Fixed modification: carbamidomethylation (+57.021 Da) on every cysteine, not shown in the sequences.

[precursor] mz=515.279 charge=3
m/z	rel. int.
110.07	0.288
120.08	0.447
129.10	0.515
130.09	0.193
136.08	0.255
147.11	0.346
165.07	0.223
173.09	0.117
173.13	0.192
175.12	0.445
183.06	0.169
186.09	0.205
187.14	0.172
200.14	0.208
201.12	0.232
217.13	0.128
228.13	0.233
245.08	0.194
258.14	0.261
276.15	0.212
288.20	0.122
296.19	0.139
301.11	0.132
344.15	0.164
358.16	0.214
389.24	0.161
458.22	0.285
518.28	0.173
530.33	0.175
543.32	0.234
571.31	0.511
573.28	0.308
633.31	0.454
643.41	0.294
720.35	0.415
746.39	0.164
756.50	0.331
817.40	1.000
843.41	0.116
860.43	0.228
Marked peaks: 147.11 is y1+, 276.15 is y2+, 389.24 is y3+, 518.28 is y4+, 633.31 is y5+, 746.39 is y6+, 860.43 is y7+, 458.22 is b4+, 571.31 is b5+, 129.10 is y1-H2O+, 130.09 is y1-NH3+, 258.14 is y2-H2O+, 843.41 is y7-NH3+, 543.32 is a5+, 344.15 is internal-N[+0.9840]DI, 358.16 is internal-IDE
Possible sequences:
- KVN[+0.9840]DILNIDEIEK (prob. 0.95)
Mods: deamidation on N3
Formula: C67H114N16O25
Bonds covered: 9 of 12
Observed mass: 1542.815 Da

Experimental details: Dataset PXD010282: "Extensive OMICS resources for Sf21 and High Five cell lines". Species in the dataset: Spodoptera frugiperda and Trichoplusia ni. Recorded for this sample: strain: Sf21; material: cells; extract: tryptic peptides, high pH reversed-phase prefractionated; method: MaxQuant Andromeda peak list, HCD FTMS. Proteins were subjected to digestion with trypsin. Where isotope peaks gave a fragment's charge, it was converted to its singly charged m/z.